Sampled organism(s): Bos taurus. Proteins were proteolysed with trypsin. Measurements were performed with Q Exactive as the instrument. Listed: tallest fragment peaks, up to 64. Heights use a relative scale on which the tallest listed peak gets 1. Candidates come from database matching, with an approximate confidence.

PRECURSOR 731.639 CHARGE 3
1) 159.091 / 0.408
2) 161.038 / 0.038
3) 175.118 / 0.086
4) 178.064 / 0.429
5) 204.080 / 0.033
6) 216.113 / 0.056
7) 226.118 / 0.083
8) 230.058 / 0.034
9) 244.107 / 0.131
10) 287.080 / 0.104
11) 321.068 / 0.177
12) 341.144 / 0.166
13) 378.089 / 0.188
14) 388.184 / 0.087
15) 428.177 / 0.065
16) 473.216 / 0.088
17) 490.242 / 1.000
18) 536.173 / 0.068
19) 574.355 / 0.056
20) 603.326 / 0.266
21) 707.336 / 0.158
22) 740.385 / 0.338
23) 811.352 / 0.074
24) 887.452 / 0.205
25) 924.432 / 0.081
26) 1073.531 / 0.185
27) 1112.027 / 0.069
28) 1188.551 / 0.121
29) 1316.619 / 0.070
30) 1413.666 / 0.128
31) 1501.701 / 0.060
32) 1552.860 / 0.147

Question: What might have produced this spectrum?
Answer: C[Carbamidomethyl]C[Carbamidomethyl]GWESPQDWFHIPSMR
Reliability: 0.99

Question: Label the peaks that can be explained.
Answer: 175.118 = y1 +R | 490.242 = y4 +PSM | 603.326 = y5 +I | 740.385 = y6 +H | 887.452 = y7 +F | 1073.531 = y8 +W | 1188.551 = y9 +D | 1316.619 = y10 +Q | 1413.666 = y11 +P | 707.336 = y11 2+ | 321.068 = b2 +C[Carbamidomethyl]C[Carbamidomethyl] | 378.089 = b3 +G | 473.216 = y4-NH3 | 216.113 = GW-CO internal | 226.118 = PQ internal | 244.107 = GW internal | 341.144 = PQD internal | 428.177 = SPQD internal | 811.352 = PQDWFH internal | 159.091 = Imm-W